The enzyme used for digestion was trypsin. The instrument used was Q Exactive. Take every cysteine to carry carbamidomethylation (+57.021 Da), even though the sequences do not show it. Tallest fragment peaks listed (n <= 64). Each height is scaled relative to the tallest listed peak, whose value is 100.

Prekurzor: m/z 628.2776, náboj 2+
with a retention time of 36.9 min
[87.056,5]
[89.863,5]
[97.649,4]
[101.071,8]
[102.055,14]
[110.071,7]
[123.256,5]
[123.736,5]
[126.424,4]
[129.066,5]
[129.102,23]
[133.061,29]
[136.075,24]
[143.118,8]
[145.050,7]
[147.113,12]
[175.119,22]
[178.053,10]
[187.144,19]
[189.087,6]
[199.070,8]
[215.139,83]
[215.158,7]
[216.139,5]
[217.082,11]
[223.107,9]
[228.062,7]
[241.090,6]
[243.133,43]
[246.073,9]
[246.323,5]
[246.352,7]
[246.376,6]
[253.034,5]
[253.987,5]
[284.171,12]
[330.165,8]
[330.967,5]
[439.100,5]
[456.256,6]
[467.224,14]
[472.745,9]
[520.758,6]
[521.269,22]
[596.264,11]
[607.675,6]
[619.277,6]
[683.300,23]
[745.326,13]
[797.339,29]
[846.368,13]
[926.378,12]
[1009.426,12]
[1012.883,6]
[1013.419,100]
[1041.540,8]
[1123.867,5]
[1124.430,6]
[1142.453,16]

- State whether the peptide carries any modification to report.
  No, there is none to report.

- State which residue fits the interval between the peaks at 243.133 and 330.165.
  The residue matching the gap of 87.032 is serine (S), residue mass 87.032.

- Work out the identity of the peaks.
  175.119 [y1], 467.224 [y3], 596.264 [y4], 683.300 [y5], 797.339 [y6], 926.378 [y7], 1013.419 [y8], 1142.453 [y9], 243.133 [b2], 330.165 [b3], 1124.430 [y9-H2O], 215.139 [a2], 619.277 [p-H2O 2+], 189.087 [internal ES-CO], 199.070 [internal ES-H2O], 217.082 [internal ES], 87.056 [immonium N], 102.055 [immonium E], 136.075 [immonium Y]

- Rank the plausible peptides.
  LESENSEYER
Confidence: 0.99

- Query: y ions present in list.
  y1, y3, y4, y5, y6, y7, y8 and y9.

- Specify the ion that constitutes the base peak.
  Ion y8 is the peak at m/z 1013.419: the last 8 residues (SENSEYER), charge 1+.